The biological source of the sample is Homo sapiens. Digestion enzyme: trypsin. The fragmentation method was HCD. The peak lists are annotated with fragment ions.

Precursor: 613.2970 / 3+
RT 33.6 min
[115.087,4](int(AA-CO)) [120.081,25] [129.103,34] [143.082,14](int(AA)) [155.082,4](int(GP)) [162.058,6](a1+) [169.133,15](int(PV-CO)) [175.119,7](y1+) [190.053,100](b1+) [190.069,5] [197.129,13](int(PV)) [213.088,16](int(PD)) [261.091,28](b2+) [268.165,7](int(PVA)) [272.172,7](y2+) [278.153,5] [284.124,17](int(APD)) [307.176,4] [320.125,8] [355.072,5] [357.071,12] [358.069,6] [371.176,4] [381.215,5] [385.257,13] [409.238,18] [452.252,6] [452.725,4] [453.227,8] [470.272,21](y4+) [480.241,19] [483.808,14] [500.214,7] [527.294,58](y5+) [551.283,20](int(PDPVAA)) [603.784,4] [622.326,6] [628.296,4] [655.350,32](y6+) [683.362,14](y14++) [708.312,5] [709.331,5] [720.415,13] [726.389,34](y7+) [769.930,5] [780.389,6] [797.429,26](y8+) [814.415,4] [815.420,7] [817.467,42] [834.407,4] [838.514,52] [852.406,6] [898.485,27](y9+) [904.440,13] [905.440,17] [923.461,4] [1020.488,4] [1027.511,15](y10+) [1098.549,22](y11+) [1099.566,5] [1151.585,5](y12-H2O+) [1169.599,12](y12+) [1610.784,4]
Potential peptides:
  (ac)-M(ox)APDPVAAETAAQGPTPR (high, 99%)
PTMs: acetylation on the N-terminus and oxidation on M1 | Protein: Acyl-CoA (8-3)-desaturase (FADS1, O60427) | Species: Homo sapiens | Observed mass: 1836.869 Da | Stretches of unproven order: P3-D4, P5-V6, P15-T16